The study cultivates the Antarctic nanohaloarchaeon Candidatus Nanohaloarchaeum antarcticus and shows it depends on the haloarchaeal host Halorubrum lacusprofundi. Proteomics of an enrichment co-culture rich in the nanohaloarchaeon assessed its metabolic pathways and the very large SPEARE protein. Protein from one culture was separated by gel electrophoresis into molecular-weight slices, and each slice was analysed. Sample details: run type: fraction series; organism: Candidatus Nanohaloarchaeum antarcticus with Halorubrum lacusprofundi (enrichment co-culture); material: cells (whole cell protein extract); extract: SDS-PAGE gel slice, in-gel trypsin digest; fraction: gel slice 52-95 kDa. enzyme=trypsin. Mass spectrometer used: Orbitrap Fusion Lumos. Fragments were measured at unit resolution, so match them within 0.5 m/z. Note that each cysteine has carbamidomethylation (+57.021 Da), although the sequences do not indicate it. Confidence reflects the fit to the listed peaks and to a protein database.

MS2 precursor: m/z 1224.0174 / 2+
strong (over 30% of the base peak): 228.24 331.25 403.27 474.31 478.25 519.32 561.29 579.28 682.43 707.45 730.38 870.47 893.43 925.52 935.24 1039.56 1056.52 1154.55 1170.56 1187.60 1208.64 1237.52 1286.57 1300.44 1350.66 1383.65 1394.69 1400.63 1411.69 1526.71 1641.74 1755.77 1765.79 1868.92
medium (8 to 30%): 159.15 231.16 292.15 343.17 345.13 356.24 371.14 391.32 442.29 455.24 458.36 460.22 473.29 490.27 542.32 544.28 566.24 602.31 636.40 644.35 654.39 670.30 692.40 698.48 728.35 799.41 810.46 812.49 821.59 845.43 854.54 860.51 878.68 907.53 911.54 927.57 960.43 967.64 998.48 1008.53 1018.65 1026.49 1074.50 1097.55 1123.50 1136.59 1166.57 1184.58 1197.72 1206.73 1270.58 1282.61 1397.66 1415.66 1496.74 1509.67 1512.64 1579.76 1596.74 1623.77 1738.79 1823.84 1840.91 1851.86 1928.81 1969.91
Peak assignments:
292.15	y3 +DSA
478.25	y5 +EG
579.28	y6 +T
692.40	y7 +L
1765.79	y16
1928.81	y17 +Y
228.24	b3 +GAV
356.24	b4 +Q
519.32	b5 +Y
682.43	b6 +Y
810.46	b7 +K
925.52	b8 +D
1039.56	b9 +N
1154.55	b10 +D
1411.69	b12 +AW
1526.71	b13 +D
1641.74	b14 +D
821.59	b14(2+)
1755.77	b15 +N
1868.92	b16 +L
935.24	b16(2+)
1969.91	b17 +T
460.22	y5-18
561.29	y6-18
907.53	b8-18
1136.59	b10-18
1394.69	b12-17
1509.67	b13-17
1623.77	b14-18
1738.79	b15-17
1851.86	b16-17
654.39	a6
1840.91	a16
159.15	imm. W
Proposed sequence: GAVQYYKDNDAWDDNLTEGDSA
Match confidence: confident
Error: +0.2 ppm
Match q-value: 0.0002
Observed mass: 2446.020 Da
Stretches of unproven order: G1-V3, A11-W12, E18-G19, D20-A22